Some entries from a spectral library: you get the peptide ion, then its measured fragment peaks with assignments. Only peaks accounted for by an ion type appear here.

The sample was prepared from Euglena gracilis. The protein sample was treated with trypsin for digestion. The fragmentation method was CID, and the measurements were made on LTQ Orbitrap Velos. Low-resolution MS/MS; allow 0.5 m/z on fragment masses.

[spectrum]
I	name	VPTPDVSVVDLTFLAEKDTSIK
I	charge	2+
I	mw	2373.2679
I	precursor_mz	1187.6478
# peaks
448.27 10 (y4)
691.40 14 (y6)
795.47 19 (b8)
891.54 18 (y8)
892.50 12 (y8 M+1)
894.50 12 (b9)
932.99 11 (y17++)
1004.55 12 (y9)
1009.49 28 (b10)
1030.14 13 (y19-H2O++)
1039.38 100 (y19++)
1089.62 15 (y20++)
1114.73 12 (b21++)
1129.21 10 (y21-H2O++)
1138.44 19 (y21++)
1151.65 36 (y10)
1152.61 20 (y10 M+1)
1252.78 33 (y11)
1253.70 16 (y11 M+1)
1365.83 54 (y12)
1366.84 35 (y12 M+1)
1480.82 50 (y13)
1481.91 24 (y13 M+1)
1579.92 57 (y14)
1580.89 35 (y14 M+1)
1678.91 17 (y15)
1766.08 22 (y16)
1927.11 15 (b18)
Assignment confidence: 0.99

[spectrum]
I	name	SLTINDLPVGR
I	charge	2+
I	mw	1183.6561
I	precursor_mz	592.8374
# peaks
284.27 11 (b3-H2O)
302.21 9 (b3)
397.35 15 (b4-H2O)
411.29 12 (y4-NH3)
428.29 100 (y4)
442.38 11 (y8++)
492.76 26 (y9++)
541.40 25 (y5)
626.39 11 (b6-H2O)
644.56 11 (b6)
656.42 23 (y6)
739.39 26 (b7-H2O)
740.56 8 (b7-H2O M+1)
757.35 21 (b7)
770.50 91 (y7)
883.65 24 (y8)
984.73 23 (y9)
Assignment confidence: 0.99